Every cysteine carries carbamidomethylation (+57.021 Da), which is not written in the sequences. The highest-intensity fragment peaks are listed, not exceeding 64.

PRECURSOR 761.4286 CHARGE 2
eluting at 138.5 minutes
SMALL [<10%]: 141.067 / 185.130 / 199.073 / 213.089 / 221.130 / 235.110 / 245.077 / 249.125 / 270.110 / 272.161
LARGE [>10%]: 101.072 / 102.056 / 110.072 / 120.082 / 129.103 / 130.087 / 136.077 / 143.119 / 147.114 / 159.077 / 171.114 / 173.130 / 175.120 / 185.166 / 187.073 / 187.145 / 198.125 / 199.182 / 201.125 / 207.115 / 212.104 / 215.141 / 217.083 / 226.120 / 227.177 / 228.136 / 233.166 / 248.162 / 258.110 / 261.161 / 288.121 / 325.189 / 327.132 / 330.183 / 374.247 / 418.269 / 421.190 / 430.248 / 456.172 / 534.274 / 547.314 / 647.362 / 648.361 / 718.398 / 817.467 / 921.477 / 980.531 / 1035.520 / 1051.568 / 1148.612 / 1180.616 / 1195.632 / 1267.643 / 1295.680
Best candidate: ILFLNCITEGITK
Est. probability: 0.99
Chemical formula: C69H116N16O20S | Monoisotopic mass: 1520.8273 Da | Share of listed intensity explained: 37% | Bonds covered: 9 of 12 | Taxon: Candida albicans | Measured neutral mass: 1520.843 Da | Order taken from the database: C6-I7, G10-I11
Marked peaks: 102.056 [imm(E)], 120.082 [imm(F)], 129.103 [y1-H2O], 130.087 [y1-NH3], 147.114 [y1], 199.182 [a2], 227.177 [b2], 248.162 [y2], 270.110 [TEG-H2O internal], 272.161 [GIT internal], 288.121 [TEG internal], 374.247 [b3], 418.269 [y4], 547.314 [y5], 648.361 [y6], 921.477 [y8], 1035.520 [y9], 1148.612 [y10], 1295.680 [y11]

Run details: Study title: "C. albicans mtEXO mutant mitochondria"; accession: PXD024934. The origin of the sample is Candida albicans. Sample details: material: isolated mitochondria; extract: FASP trypsin digest. The protease used was trypsin. The mass spectrometer used was LTQ Orbitrap Elite, with HCD as the fragmentation method.